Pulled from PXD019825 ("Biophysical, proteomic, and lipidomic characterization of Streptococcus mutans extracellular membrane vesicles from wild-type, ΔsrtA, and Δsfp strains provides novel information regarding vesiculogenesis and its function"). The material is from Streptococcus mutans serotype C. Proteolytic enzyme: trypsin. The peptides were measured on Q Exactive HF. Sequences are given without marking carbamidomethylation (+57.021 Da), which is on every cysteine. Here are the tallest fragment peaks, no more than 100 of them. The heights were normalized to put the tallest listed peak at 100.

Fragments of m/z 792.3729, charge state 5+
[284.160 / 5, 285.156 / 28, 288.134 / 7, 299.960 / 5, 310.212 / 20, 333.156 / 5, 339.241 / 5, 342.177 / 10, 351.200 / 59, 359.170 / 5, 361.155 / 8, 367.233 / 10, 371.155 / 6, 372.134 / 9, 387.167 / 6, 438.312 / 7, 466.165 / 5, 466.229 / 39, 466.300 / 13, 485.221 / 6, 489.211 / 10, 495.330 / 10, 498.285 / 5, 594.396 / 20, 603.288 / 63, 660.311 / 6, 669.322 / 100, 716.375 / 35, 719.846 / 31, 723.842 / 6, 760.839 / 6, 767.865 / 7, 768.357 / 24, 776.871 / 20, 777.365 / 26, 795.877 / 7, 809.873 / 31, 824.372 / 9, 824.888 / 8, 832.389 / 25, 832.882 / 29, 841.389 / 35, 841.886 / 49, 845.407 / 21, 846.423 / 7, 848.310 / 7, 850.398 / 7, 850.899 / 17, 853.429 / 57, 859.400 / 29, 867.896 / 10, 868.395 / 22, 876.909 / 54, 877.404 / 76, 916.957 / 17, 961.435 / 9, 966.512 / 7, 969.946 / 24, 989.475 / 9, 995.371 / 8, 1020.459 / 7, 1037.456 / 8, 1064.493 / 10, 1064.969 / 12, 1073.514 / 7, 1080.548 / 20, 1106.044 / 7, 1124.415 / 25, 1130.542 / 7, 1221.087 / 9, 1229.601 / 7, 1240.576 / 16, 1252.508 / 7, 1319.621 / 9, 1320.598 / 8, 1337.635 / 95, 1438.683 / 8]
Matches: {"ATGMQDEDFEKPIVGVISTWAENTPCNIHLHDFGK isolated at M+1": 0.70, "none of these": 0.30}
Measured neutral mass: 3956.828 Da (M+1 peak)
Explained peaks:
internal TW 288.134
internal PIV 310.212
a4 333.156
internal KPI 339.241
y3 351.200
internal TWA 359.170
b4 361.155
internal PIVG 367.233
internal PCN 372.134
internal WAE 387.167
y4 466.229
internal PIVGV 466.300
b5 489.211
y5 603.288
y11-H2O^2 660.311
y11^2 669.322
y6 716.375
y12^2 719.846
y13-H2O^2 767.865
y13-NH3^2 768.357
y13^2 776.871
b15^2 809.873
y14-H2O^2 832.389
y14-NH3^2 832.882
y14^2 841.389
y14^2 iso1 841.886
b8 848.310
b16-H2O^2 850.398
b16-NH3^2 850.899
y7 853.429
b16^2 859.400
y15-H2O^2 867.896
y15-NH3^2 868.395
y15^2 876.909
y15^2 iso1 877.404
y16-NH3^2 961.435
y8 966.512
y16^2 969.946
b9 995.371
y17^2 1020.459
y9 1080.548
b10 1124.415
y10 1240.576
b11 1252.508
y11-H2O 1319.621
y11-NH3 1320.598
y11 1337.635
y12 1438.683